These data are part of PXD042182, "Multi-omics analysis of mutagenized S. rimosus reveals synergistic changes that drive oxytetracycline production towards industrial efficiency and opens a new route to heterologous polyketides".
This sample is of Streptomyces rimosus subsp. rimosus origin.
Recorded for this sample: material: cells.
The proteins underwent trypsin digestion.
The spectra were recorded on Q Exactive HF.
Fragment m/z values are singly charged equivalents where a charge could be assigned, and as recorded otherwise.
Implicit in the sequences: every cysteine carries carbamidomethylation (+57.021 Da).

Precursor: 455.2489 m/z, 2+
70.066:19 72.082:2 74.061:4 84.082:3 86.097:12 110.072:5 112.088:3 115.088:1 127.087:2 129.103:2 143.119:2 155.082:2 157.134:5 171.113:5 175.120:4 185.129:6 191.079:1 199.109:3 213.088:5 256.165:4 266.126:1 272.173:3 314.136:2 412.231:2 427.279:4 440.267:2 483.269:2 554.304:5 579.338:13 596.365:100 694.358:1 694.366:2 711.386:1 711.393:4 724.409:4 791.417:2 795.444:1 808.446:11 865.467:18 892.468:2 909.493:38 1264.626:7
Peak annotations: 175.12 y1 +R | 272.17 y2 +P | 596.37 y5 +PAR | 711.39 y6 +D | 808.45 y7 +P | 199.11 b2 +TP | 314.14 b3 +D | 579.34 y5-NH3 | 694.37 y6-NH3 | 791.42 y7-NH3 | 74.06 a1 | 171.11 a2 | 909.49 parent | 213.09 internal PD | 70.07 Imm-P | 112.09 Imm-R-NH3
Ranked matches:
1) TPDPARPR, probability 99%
PTMs: none; Formula: C38H64N14O12; Calculated monoisotopic mass: 908.4828 Da; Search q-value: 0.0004; Protein match: N-substituted formamide deformylase (nfdA, A0ABY3YWW7); Protein positions: 5-12; Protein's organism: Streptomyces rimosus; Observed mass: 908.483 Da